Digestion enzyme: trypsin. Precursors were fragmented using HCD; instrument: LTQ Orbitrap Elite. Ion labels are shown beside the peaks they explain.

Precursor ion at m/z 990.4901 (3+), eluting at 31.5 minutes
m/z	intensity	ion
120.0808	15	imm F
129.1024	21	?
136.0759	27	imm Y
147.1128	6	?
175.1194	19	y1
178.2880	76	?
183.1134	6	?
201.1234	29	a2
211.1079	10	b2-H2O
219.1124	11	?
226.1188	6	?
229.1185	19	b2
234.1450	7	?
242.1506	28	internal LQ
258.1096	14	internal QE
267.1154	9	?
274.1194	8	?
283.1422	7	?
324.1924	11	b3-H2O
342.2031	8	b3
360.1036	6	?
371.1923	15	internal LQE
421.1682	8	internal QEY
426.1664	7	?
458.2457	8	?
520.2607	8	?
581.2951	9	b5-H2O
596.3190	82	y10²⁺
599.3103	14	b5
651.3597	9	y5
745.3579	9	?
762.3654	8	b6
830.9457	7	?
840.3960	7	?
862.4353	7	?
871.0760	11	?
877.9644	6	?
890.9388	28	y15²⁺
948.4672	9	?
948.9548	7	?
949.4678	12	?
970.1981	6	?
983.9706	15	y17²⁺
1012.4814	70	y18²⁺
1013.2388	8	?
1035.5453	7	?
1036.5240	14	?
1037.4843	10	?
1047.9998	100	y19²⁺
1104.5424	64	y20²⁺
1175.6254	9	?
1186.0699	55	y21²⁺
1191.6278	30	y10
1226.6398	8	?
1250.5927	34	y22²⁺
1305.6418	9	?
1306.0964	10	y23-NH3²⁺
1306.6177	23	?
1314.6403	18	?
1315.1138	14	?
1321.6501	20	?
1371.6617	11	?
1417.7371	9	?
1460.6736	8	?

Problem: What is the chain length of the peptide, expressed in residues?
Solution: Its length is 26 residues.

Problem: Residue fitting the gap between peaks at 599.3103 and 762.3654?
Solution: gap=163.0551; residue=tyrosine (Y); residue mass=163.0633

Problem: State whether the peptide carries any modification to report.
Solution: None.

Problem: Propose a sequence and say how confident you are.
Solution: EVLQEYIAGADTIMEDPATRDFVVMR [strong]